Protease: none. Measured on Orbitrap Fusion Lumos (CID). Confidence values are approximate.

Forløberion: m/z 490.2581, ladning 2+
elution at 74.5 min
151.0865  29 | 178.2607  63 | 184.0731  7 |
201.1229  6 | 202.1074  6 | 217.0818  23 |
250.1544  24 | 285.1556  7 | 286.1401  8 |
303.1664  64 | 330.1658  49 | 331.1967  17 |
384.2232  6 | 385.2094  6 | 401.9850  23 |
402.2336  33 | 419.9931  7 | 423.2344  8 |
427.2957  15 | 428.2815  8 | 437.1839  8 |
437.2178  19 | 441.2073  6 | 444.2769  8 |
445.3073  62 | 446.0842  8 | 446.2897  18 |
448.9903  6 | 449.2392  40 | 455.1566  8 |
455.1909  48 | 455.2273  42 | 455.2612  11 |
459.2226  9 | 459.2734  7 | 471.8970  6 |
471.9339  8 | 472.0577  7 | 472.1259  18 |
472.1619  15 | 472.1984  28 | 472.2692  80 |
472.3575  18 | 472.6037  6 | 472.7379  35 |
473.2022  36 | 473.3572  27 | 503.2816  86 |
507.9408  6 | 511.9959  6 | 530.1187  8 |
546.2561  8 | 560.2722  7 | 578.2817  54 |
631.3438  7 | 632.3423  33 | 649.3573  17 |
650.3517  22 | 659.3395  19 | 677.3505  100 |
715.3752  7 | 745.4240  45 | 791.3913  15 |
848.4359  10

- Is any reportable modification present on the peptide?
  The answer is no.

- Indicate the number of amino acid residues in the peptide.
  A total of 9 residues.

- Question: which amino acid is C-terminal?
  L/I = leucine or isoleucine.

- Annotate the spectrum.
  {"b2": 217.0818, "y3-H2O": 285.1556, "y3-NH3": 286.1401, "y3": 303.1664, "b3": 330.1658, "y4-H2O": 384.2232, "y4-NH3": 385.2094, "y4": 402.2336, "b4-H2O": 459.2226, "y5": 503.2816, "b5-H2O": 560.2722, "b5": 578.2817, "y6-H2O": 632.3423, "a6": 649.3573, "y6": 650.3517, "b6-H2O": 659.3395, "b6": 677.3505, "y7-H2O": 745.4240, "b7": 791.3913}

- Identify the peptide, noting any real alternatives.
  SEIFTVNGI
Confidence in the match: 0.99

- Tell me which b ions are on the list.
  b2, b3, b5, b6 and b7.

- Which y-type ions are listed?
  y3, y4, y5 and y6.